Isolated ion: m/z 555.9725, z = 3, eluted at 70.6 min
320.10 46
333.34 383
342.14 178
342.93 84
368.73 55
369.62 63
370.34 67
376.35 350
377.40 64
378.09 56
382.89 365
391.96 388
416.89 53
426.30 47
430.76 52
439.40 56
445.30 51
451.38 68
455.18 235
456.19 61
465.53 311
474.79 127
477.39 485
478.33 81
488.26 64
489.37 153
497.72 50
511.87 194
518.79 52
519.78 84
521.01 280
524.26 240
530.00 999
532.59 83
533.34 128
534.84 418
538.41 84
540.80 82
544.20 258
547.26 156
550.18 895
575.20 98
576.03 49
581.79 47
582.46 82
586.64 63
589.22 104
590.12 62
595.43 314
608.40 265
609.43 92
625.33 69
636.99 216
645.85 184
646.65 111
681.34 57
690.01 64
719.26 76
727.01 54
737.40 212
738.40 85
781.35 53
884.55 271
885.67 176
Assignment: (tmt)-SQHTVFQ(deam)MTK(tmt), near certain, 99%
Modifications: a TMT 6/10/11-plex tag on the N-terminus, deamidation on Q7 and a TMT 6/10/11-plex tag on K10
Elemental formula: C68[13C]8H122N16[15N]2O21S
Error: -0.3 ppm
Explained intensity: 57%
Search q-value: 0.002
Protein's organism: Paratrimastix pyriformis
Measured neutral mass: 1664.896 Da
Order not fixed by the main ion series: S1-Q2, T4-V5
Ions assigned:
y1 +K(tmt)	376.35
y2 +T	477.39
y3 +M	608.40
y4 +Q(deam)	737.40
y5 +F	884.55
b2 +(tmt)-SQ	445.30
b3 +H	582.46
b5++ +TV	391.96
b6++ +F	465.53
b7++ +Q(deam)	530.00
b8++ +M	595.43
b9++ +T	645.85
b5-H2O++	382.89
b7-H2O++	521.01
b9-H2O++	636.99
prec-H2O+++	550.18
y1 isotope	377.40
y2 isotope	478.33
y3 isotope	609.43
y4 isotope	738.40
y5 isotope	885.67

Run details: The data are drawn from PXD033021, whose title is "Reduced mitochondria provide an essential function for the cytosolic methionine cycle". Organism(s): Paratrimastix pyriformis. The sample: material: cells; tmt channels: differential centrifugation subcellular fractions (LOPIT). Digestion protease: trypsin. Mass spectrometer Orbitrap Fusion, fragmentation CID. Low-resolution MS/MS; allow 0.5 m/z on fragment masses.